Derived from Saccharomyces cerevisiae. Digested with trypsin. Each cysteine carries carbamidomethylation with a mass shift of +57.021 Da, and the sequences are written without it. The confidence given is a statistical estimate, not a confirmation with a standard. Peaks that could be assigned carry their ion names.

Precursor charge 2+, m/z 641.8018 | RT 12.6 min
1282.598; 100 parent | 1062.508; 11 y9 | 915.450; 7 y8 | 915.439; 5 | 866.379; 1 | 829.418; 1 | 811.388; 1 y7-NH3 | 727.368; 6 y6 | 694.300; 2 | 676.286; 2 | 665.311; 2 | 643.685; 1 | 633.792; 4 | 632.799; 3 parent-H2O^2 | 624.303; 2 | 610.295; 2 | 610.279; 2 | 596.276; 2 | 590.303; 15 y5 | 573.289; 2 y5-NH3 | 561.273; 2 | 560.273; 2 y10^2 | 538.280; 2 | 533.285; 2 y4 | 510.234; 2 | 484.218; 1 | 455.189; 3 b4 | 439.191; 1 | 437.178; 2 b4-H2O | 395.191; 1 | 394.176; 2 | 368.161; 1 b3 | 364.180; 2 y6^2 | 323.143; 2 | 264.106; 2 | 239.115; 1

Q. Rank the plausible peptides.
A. YGFSTHGNLMR
Conf.: 99%
Runners-up: n/a

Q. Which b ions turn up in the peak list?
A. b3 and b4.

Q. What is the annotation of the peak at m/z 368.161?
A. The peak at m/z 368.161 is the ion b3, which here means the first 3 residues (YGF), charge 1+.

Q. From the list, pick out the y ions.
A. y4, y5, y6, y8, y9 and y10.

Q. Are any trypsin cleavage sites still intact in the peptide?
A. Count: 0.